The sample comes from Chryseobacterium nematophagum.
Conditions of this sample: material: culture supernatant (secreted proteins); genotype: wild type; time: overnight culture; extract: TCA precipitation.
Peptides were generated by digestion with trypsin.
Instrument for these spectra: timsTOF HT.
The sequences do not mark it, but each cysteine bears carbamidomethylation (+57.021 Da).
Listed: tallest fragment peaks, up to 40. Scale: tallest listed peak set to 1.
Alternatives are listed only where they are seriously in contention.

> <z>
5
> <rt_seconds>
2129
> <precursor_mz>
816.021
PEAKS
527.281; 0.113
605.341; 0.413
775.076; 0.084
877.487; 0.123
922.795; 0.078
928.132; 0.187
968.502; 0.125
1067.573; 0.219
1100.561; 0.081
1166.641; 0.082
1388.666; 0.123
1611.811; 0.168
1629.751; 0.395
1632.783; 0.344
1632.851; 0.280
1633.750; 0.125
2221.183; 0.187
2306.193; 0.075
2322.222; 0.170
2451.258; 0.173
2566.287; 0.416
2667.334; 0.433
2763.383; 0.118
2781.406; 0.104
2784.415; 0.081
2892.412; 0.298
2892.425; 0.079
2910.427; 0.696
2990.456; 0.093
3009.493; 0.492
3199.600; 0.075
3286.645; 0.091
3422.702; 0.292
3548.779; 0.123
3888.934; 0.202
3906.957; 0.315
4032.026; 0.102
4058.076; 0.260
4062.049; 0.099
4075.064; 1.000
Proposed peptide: AVENIKPESVVENTN[+0.9840]ETGKIYRVPGDQTESGKPYIGR
Estimated probability: 60%
Other contenders: AVENIKPESVVEN[+0.9840]TNETGKIYRVPGDQTESGKPYIGR - 20%; AVENIKPESVVENTNETGKIYRVPGDQ[+0.9840]TESGKPYIGR - 5%
Too few site-determining ions to place the modification firmly.
Protein match: RHS repeat-associated core domain-containing protein (D1632_15395, A0A3M7L9P9); Species: Chryseobacterium nematophagum; Neutral mass: 4075.069 Da
Peak labels for the leading candidate: 605.341 y5, 877.487 y8, 2221.183 y20, 2322.222 y21, 2451.258 y22, 2566.287 y23, 2667.334 y24, 2781.406 y25, 2910.427 y26, 3009.493 y27, 527.281 b5, 968.502 b9, 1067.573 b10, 1166.641 b11, 3199.600 b29, 2763.383 y25-H2O, 2892.412 y26-H2O, 3888.934 y35-NH3